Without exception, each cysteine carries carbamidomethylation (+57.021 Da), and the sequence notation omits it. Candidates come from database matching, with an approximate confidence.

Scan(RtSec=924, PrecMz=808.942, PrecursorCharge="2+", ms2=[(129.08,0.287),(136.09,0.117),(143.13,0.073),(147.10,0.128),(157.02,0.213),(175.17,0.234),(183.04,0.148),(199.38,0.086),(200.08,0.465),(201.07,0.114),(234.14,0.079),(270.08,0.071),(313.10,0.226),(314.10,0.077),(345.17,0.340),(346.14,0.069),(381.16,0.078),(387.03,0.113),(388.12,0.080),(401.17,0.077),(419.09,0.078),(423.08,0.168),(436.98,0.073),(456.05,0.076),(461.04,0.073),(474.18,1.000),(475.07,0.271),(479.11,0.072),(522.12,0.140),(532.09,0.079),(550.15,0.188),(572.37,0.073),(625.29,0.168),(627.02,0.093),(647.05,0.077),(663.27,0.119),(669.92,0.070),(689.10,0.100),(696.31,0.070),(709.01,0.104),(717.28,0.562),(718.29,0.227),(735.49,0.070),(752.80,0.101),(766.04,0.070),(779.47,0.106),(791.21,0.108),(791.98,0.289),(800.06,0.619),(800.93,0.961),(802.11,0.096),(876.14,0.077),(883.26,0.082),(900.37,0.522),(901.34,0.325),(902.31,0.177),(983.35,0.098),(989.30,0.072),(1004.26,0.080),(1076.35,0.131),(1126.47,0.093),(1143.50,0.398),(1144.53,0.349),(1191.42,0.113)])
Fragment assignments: 129.08 (a(1)); 136.09 (imm Y); 157.02 (y(1)-H2O); 175.17 (y(1)); 270.08 (y(2)-H2O); 345.17 (y(3)); 474.18 (y(4)); 475.07 (y(4) M+1); 717.28 (y(6)); 718.29 (y(6) M+1); 800.06 (precursor-H2O++); 800.93 (precursor-NH3++); 900.37 (b(8)); 901.34 (b(8) M+1); 1076.35 (y(9)-H2O); 1126.47 (b(10)-NH3); 1143.50 (b(10)); 1144.53 (b(10) M+1)
Ranked matches:
- RGPLVVYDKDEGLR 90%
Elemental formula: C71H117N21O22 | Cleavages seen: 4 of 13 | Measured neutral mass: 1615.869 Da

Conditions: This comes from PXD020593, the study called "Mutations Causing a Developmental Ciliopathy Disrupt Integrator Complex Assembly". Species listed for the study: Drosophila melanogaster and Homo sapiens. The sample: strain: S2. Protease: trypsin. The instrument in this experiment was Orbitrap Fusion. Fragments were measured at unit resolution, so match them within 0.5 m/z.